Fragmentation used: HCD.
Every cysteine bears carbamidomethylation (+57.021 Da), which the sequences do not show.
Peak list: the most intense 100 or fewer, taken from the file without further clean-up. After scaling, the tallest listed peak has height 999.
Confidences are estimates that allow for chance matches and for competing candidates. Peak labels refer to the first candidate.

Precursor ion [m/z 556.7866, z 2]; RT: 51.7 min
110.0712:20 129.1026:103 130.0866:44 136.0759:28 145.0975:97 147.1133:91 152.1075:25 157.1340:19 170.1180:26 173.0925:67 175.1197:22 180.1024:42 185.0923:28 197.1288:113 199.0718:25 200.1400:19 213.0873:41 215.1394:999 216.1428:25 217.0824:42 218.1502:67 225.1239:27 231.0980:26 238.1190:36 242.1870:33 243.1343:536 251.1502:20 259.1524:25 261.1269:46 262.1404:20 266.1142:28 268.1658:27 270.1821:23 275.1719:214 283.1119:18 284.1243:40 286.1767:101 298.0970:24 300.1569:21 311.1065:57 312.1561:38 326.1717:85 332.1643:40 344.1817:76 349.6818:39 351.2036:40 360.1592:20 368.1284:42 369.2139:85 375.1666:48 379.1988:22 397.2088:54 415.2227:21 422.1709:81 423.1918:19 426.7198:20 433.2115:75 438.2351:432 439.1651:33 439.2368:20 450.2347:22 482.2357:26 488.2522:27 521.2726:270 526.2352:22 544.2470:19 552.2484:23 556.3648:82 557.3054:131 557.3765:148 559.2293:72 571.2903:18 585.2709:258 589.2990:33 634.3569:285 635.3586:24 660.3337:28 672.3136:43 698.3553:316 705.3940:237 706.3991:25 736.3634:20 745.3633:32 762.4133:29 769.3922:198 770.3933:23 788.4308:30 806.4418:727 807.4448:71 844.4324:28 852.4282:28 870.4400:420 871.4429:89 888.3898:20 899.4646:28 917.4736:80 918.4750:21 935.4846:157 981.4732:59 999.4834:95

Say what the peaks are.
m/z 129.1026: y1-H2O
m/z 130.0866: y1-NH3
m/z 136.0759: imm. Y
m/z 145.0975: int. TA-CO
m/z 147.1133: y1
m/z 173.0925: int. TA
m/z 200.1400: y2-H2O
m/z 213.0873: int. ET-H2O
m/z 215.1394: a2
m/z 216.1428: a2 13C
m/z 218.1502: y2
m/z 225.1239: b2-H2O
m/z 231.0980: int. ET
m/z 243.1343: b2
m/z 261.1269: int. LM[+15.9949]
m/z 268.1658: int. TAL-H2O
m/z 275.1719: y3
m/z 283.1119: int. M[+15.9949]Y-CO
m/z 286.1767: int. TAL
m/z 311.1065: int. M[+15.9949]Y
m/z 326.1717: b3-H2O
m/z 332.1643: int. ALM[+15.9949]
m/z 344.1817: b3
m/z 349.6818: y6++
m/z 368.1284: int. M[+15.9949]YG
m/z 397.2088: b4-H2O
m/z 415.2227: b4
m/z 426.7198: y8-H2O++
m/z 433.2115: int. TALM[+15.9949]
m/z 438.2351: y4
m/z 439.1651: int. M[+15.9949]YGA
m/z 439.2368: y4 13C
m/z 521.2726: y5-CH4SO
m/z 585.2709: y5
m/z 634.3569: y6-CH4SO
m/z 635.3586: y6-CH4SO 13C
m/z 698.3553: y6
m/z 705.3940: y7-CH4SO
m/z 706.3991: y7-CH4SO 13C
m/z 769.3922: y7
m/z 770.3933: y7 13C
m/z 806.4418: y8-CH4SO
m/z 807.4448: y8-CH4SO 13C
m/z 852.4282: y8-H2O
m/z 870.4400: y8
m/z 871.4429: y8 13C
m/z 935.4846: y9-CH4SO
m/z 981.4732: y9-H2O
m/z 999.4834: y9

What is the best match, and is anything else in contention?
LETALM[+15.9949]YGAK
How sure: firm
Also possible: none in contention

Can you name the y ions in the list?
y1, y2, y3, y4, y5, y6, y7, y8 and y9.

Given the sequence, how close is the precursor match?
The computed m/z is 556.7864; the error is therefore +0.3 ppm.